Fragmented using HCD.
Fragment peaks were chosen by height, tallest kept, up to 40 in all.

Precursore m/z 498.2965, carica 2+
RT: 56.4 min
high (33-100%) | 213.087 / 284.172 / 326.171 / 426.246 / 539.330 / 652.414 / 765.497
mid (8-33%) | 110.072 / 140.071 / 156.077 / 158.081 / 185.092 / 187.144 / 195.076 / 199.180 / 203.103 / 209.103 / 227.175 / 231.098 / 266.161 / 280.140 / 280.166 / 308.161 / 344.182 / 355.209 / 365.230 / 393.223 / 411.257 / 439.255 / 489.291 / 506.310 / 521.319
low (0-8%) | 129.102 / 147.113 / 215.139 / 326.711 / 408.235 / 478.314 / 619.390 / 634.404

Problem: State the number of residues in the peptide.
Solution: 9 residues long.

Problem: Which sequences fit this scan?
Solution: ETLLLAAHK - 99%

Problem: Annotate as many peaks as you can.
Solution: imm(H) 110.072 | y1-H2O 129.102 | y1 147.113 | internal-TL-CO 187.144 | internal-LL-CO 199.180 | a2 203.103 | internal-AH 209.103 | b2-H2O 213.087 | internal-TL 215.139 | internal-LL 227.175 | b2 231.098 | y2-H2O 266.161 | internal-AAH 280.140 | y2 284.172 | b3-H2O 326.171 | y6++ 326.711 | b3 344.182 | y3 355.209 | internal-LAAH 393.223 | y4-H2O 408.235 | y4 426.246 | b4-H2O 439.255 | parent-H2O++ 489.291 | y5 539.330 | y6 652.414 | y7 765.497

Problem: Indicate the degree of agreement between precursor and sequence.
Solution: The error is -2.7 ppm, given a calculated m/z of 498.2978.